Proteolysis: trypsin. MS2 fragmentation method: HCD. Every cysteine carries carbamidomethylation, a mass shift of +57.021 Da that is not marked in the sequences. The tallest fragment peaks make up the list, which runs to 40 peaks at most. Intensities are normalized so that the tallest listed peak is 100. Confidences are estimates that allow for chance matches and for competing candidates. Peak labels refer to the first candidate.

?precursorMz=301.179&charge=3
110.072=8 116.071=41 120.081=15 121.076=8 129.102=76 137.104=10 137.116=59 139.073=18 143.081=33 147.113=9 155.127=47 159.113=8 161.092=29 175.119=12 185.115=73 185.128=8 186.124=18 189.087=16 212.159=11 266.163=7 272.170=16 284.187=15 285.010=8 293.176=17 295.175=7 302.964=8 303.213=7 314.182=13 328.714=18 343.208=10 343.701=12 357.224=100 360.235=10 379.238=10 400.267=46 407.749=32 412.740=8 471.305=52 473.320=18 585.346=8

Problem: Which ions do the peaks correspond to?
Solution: y1-H2O at 129.10; y1 at 147.11; a2 at 161.09; b2 at 189.09; y8^3 at 272.17; p-H2O^3 at 295.18; y2 at 303.21; int. GGKA at 314.18; y6^2 at 328.71; y7^2 at 357.22; y3 at 400.27; y8^2 at 407.75; y4 at 471.31

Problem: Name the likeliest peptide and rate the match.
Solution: STGGKAPRK
ID confidence: 99%